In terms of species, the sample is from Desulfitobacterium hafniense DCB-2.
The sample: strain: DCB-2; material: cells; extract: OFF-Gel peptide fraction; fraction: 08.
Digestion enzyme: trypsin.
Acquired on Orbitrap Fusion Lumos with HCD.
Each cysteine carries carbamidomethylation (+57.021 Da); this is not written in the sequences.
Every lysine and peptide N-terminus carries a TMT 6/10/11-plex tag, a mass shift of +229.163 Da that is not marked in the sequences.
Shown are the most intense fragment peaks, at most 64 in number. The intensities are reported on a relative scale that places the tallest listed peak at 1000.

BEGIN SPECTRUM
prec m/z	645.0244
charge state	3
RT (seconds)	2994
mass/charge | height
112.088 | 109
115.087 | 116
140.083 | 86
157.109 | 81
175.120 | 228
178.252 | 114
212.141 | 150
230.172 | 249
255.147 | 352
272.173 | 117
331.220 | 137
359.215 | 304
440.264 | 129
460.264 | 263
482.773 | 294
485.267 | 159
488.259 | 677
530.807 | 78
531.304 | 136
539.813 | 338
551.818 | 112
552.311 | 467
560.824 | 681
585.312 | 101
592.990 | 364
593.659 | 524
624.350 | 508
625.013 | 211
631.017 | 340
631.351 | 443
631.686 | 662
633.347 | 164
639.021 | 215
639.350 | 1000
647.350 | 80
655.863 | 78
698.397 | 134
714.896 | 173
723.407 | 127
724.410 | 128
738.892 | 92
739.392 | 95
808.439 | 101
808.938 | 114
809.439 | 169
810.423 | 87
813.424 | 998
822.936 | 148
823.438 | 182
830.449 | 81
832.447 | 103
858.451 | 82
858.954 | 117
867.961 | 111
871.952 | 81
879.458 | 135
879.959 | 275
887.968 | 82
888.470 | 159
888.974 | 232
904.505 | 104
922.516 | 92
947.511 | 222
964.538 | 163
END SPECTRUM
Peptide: EEPIDRPSRPSPAPR (confidence 99%)
Mods: only the fixed ones | Molecular formula: C80[13C]4H138N25[15N]O26 | Calculated monoisotopic mass: 1932.0380 Da | Error: +6.9 ppm | Intensity explained: 58% | Backbone bonds with an ion: 10 of 14 | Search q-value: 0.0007 | Source protein: Uncharacterized protein (Dhaf_2898, B8FYJ8) | Protein positions: 74-88
Fragment annotation:
ion	m/z
Imm-R-NH3	112.088
y(1)-H2O	157.109
y(1)	175.120
cleaved tag	230.172
y(2)-NH3	255.147
y(2)	272.173
a(1)	331.220
b(1)	359.215
y(4)	440.264
a(2)	460.264
y(9) 2+	482.773
b(6) 2+	485.267
b(2)	488.259
y(10)-H2O 2+	551.818
y(10)-NH3 2+	552.311
y(10) 2+	560.824
b(3)	585.312
y(6)	624.350
precursor-H2O 3+	639.021
precursor-NH3 3+	639.350
b(4)	698.397
y(13)-NH3 2+	714.896
y(13) 2+	723.407
b(11)-NH3 2+	738.892
b(11)-NH3 2+ 13C	739.392
b(5)	813.424
b(13)-NH3 2+	822.936
b(13)-NH3 2+ 13C	823.438
y(9)-NH3	947.511
y(9)	964.538